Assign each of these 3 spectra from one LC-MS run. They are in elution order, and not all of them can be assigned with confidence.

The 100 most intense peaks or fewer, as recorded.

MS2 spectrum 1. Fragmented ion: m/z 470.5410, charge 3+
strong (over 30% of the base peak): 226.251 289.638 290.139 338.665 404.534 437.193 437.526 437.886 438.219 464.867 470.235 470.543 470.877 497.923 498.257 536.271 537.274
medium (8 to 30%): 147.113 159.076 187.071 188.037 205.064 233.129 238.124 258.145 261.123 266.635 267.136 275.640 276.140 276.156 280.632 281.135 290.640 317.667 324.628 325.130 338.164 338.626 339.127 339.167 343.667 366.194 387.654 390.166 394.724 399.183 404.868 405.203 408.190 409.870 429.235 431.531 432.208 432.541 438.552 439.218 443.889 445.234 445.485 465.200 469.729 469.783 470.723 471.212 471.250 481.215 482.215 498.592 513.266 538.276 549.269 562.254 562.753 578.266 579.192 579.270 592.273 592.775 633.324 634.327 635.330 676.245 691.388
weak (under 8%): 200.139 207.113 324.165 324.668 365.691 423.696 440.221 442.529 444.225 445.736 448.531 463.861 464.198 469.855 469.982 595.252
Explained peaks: 147.113 y1, 549.269 y4, 343.667 y5^2, 408.190 y6^2, 200.139 b2, 595.252 b5, 399.183 y6-18^2, 592.273 y10-98^2, 437.886 parent-98^3, 464.867 parent-17^3, 470.543 parent^3, 438.219 parent-98^3+i, 438.552 parent-98^3+2i, 465.200 parent-17^3+i, 470.877 parent^3+i, 471.212 parent^3+2i, 592.775 y10-98^2+i
Proposed peptide: KAS[Phospho]IDEHEC[Carbamidomethyl]LK (prob. 0.90)
Bond coverage: 5 of 10; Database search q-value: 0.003; Stretches of unproven order: K1-A2, S3-D5, E8-L10

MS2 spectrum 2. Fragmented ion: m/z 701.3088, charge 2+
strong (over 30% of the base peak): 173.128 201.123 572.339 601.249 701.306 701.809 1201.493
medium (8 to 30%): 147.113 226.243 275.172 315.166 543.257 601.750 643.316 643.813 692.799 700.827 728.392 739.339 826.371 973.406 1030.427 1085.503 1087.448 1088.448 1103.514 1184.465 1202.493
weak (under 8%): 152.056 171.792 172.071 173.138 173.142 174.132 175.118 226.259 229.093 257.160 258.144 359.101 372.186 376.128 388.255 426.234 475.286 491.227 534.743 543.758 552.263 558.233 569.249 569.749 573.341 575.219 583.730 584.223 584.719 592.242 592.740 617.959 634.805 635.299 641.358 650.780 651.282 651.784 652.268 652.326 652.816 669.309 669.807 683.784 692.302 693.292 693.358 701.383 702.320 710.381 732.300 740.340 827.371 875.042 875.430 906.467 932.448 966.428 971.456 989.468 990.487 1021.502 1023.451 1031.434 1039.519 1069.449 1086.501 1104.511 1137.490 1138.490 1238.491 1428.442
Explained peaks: 147.113 y1, 275.172 y2, 388.255 y3, 475.286 y4, 572.339 y5, 739.339 y6, 826.371 y7, 973.406 y8, 1030.427 y9, 1087.448 y10, 1201.493 y11, 601.249 y11^2, 650.780 y12^2, 201.123 b2, 315.166 b3, 372.186 b4, 257.160 y2-18, 258.144 y2-17, 641.358 y6-98, 728.392 y7-98, 875.430 y8-98, 932.448 y9-98, 966.428 y9-64, 989.468 y10-98, 1023.451 y10-64, 1103.514 y11-98, 1137.490 y11-64, 1184.465 y11-17, 552.263 y11-98^2, 569.249 y11-64^2, 592.242 y11-18^2, 592.740 y11-17^2, 558.233 b6-18, 732.300 b8-98, 173.128 a2, 669.309 parent-64^2, 692.302 parent-18^2, 692.799 parent-17^2, 701.306 parent^2, 172.071 NG internal, 229.093 NGG internal, 376.128 NGGM[Oxidation] internal, 426.234 PSLQ internal, 174.132 a2+i, 569.749 y11-64^2+i, 573.341 y5+i, 601.750 y11^2+i, 651.282 y12^2+i, 669.807 parent-64^2+i, 701.809 parent^2+i, 740.340 y6+i, 827.371 y7+i, 1031.434 y9+i, 1088.448 y10+i, 1104.511 y11-98+i, 1138.490 y11-64+i, 1202.493 y11+i
Proposed peptide: TVNGGM[Oxidation]SS[Phospho]PSLQK (prob. 0.99)
Bond coverage: 12 of 12; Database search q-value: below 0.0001; Stretches of unproven order: none

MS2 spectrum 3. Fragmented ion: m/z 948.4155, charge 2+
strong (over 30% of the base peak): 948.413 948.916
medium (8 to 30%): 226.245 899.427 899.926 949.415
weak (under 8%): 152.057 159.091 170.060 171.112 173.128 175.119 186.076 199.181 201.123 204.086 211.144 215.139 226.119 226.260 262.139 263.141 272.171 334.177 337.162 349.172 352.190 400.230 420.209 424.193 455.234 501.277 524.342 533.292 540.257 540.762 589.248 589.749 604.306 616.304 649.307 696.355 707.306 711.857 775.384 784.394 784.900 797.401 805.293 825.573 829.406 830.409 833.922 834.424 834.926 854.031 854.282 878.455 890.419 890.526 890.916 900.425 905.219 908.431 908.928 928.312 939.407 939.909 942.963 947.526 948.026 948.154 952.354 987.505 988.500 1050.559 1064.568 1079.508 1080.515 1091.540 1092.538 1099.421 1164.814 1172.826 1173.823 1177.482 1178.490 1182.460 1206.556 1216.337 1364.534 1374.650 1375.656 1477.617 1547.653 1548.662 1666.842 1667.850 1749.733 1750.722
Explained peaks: 262.139 y2, 349.172 y3, 420.209 y4, 533.292 y5, 696.355 y6, 797.401 y7, 1091.540 y9, 1206.556 y10, 1374.650 y12, 805.293 b7, 952.354 b8, 1099.421 b9, 1547.653 b13, 337.162 b3-18, 424.193 b4-98, 707.306 b7-98, 1182.460 b10-18, 899.427 parent-98^2, 939.407 parent-18^2, 948.413 parent^2, 899.926 parent-98^2+i, 900.425 parent-98^2+2i, 939.909 parent-18^2+i, 948.916 parent^2+i, 949.415 parent^2+2i, 1092.538 y9+i, 1375.656 y12+i, 1548.662 b13+i
Proposed peptide: [Gln->pyro-Glu]-QRSS[Phospho]PADFFTYLASDK (prob. 0.80); or [Gln->pyro-Glu]-QRS[Phospho]SPADFFTYLASDK (prob. 0.15)
These differ only in where the modification sits.

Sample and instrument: The sample is from Arabidopsis thaliana. enzyme=trypsin. For these measurements the instrument was Q Exactive and fragmentation was done by HCD.